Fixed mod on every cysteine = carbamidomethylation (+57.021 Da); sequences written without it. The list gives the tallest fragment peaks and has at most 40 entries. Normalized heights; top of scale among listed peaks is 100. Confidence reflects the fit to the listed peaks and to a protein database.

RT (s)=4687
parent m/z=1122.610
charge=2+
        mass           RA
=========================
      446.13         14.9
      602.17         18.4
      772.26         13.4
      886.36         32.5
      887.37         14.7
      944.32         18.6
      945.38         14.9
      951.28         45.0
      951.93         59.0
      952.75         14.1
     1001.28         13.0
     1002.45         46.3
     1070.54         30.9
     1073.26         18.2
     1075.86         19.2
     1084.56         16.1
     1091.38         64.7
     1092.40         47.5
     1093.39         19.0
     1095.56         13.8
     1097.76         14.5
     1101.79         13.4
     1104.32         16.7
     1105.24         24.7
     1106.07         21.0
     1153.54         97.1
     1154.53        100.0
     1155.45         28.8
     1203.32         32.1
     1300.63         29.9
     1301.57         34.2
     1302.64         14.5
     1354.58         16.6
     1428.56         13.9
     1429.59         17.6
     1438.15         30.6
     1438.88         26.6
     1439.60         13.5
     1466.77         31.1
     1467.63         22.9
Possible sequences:
* AAVTPAFSAQFPGLNGLGVSLAR (confidence 90%)
Molecular formula: C102H162N28O29; Monoisotopic mass: 2243.2063 Da; Backbone bonds with an ion: 9 of 22; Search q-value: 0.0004; Order not fixed by the main ion series: A1-V3, P5-A9, P12-L14, G16-L17, G18-V19, S20-R23
Peak annotations: 446.13 (y4) | 602.17 (y6) | 772.26 (y8) | 886.36 (y9) | 1153.54 (y12) | 1300.63 (y13) | 1428.56 (y14) | 951.93 (y19 2+) | 1002.45 (y20 2+) | 944.32 (b10) | 1091.38 (b11) | 887.37 (y9 isotope) | 1092.40 (b11 isotope)

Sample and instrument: Digested with trypsin. The spectra were recorded with CID fragmentation. The fragment scans are low resolution (about ±0.5 m/z).